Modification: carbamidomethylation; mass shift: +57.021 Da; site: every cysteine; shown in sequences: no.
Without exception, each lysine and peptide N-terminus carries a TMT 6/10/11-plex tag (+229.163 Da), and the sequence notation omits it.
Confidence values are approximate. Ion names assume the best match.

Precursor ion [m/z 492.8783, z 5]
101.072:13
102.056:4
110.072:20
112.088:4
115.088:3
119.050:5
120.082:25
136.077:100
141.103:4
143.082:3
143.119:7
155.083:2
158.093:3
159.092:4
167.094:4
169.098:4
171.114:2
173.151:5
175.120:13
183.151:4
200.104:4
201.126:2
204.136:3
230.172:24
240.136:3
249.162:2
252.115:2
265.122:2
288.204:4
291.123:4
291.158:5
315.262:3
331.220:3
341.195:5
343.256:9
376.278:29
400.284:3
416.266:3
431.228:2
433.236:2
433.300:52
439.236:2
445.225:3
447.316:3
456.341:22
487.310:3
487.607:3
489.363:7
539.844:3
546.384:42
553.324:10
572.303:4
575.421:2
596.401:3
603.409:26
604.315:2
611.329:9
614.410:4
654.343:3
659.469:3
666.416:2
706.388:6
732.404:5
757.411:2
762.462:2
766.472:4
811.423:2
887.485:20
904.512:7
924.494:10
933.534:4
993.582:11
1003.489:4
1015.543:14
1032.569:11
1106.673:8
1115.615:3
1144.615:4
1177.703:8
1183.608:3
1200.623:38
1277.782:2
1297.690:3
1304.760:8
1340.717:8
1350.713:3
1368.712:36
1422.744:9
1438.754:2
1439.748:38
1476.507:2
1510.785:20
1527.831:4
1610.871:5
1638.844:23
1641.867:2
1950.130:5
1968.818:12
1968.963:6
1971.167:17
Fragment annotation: 376.278: y1, 433.300: y2, 546.384: y3, 659.469: y4, 331.220: b1, 887.485: b6, 1015.543: b7, 572.303: b8(2+), 1200.623: b9, 1368.712: b11, 1439.748: b12, 1510.785: b13, 1638.844: b14, 1183.608: b9-NH3, 1350.713: b11-H2O, 1340.717: a11, 115.088: int. AA-CO, 141.103: int. PA-CO, 143.082: int. AA, 143.119: int. IG-CO, 155.083: int. GP, 169.098: int. PA, 171.114: int. IG, 200.104: int. AQ, 240.136: int. PAA, 439.236: int. PAAAQ, 101.072: imm. Q, 112.088: imm. R-NH3, 136.077: imm. Y, 230.172: tag ion
Candidate sequences:
  TIGRDDQQGPAAAQYIIGK: near certain
Mods: only the fixed ones; Elemental formula: C102[13C]8H180N28[15N]2O33; Calculated mass: 2459.3538 Da; Cleavages seen: 13 of 18; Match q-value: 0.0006; Measured neutral mass: 2459.355 Da; Residues whose order the peaks leave open: I2-D6, P10-A11

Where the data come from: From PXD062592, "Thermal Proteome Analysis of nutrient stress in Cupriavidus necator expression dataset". The sample was sourced from Cupriavidus necator H16. Experimental condition: strain: H16; material: cells. Enzyme: trypsin. The mass spectrometer used for acquisition was Q Exactive. Fragment peaks have been charge-reduced to 1+ wherever their charge could be determined.